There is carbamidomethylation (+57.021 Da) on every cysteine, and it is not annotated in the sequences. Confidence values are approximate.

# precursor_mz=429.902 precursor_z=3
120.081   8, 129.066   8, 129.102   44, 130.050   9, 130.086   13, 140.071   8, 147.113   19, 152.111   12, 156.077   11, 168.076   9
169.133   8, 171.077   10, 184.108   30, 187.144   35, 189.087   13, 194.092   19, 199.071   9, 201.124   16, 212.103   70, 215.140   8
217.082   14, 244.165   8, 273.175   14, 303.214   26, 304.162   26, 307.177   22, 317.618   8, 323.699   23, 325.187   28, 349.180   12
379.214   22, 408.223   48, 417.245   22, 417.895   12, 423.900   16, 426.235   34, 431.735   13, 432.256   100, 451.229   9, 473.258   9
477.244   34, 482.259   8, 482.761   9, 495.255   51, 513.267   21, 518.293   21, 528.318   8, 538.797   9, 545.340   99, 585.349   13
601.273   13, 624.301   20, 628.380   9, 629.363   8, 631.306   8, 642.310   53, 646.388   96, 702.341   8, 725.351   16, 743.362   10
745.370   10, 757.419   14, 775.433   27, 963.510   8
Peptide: QT(-h2o)ITSETIERK [90%]
Chemical formula: C54H94N16O20
Monoisotopic mass: 1286.6830 Da
Protein match: Talin-1 isoform X1 (LOC113499982, A0A7E5W6Y1)
Location: 3564-3574
Measured neutral mass: 1286.684 Da
Order taken from the database: Q1-T2
Marked peaks:
y1	147.113
y2	303.214
y2 2+	152.111
y3	432.256
y4	545.340
y4 2+	273.175
y5	646.388
y5 2+	323.699
y6	775.433
y7 2+	431.735
y8	963.510
y8 2+	482.259
y9 2+	538.797
b2	212.103
b3	325.187
b4	426.235
b5	513.267
b6	642.310
b7	743.362
y1-H2O	129.102
y1-NH3	130.086
y4-NH3	528.318
y5-H2O	628.380
y5-NH3	629.363
y6-H2O	757.419
y6-H2O 2+	379.214
y8-H2O 2+	473.258
b2-H2O	194.092
b3-H2O	307.177
b4-H2O	408.223
b5-H2O	495.255
b6-H2O	624.301
b7-H2O	725.351
a2	184.108
p-H2O 3+	423.900
int. TS-H2O	171.077
int. IT-CO	187.144
int. TS	189.087
int. SE-H2O	199.071
int. IT	215.140
int. SE	217.082
y8 2+ isotope	482.761

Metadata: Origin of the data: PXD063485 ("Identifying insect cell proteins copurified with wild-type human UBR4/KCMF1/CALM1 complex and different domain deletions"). organism=Trichoplusia ni. Experimental condition: strain: High Five cells; material: purified recombinant human UBR4/KCMF1/CALM1 complex with copurified insect proteins; extract: HisTrap affinity and size-exclusion purification. Digestion was done with trypsin. Run on Orbitrap Exploris 480, fragmented with HCD.